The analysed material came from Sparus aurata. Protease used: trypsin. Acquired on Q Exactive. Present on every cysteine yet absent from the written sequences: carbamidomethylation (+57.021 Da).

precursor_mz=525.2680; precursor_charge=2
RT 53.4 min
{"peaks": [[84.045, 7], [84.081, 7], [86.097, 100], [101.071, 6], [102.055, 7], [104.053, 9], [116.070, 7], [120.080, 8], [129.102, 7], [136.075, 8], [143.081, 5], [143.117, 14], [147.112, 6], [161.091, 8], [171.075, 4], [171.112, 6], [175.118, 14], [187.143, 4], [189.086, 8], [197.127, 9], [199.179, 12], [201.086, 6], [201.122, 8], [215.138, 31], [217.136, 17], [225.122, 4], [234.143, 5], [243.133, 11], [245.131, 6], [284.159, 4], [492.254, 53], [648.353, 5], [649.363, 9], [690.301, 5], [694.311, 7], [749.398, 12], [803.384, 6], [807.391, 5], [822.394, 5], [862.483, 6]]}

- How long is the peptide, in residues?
  Residues: 9.

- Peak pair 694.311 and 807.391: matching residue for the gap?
  Observed difference: 113.080. Matching residue: leucine or isoleucine (L/I). Residue mass: 113.084.

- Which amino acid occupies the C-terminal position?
  Arginine [R].

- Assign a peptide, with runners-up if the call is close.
  ELLSDPGYR
Reliability: 0.99

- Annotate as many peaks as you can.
  84.045  imm(E-H2O)
86.097  imm(L/I)
102.055  a1
136.075  imm(Y)
175.118  y1
201.122  internal-LS
215.138  a2
225.122  b2-H2O
243.133  b2
492.254  y4
694.311  y6
807.391  y7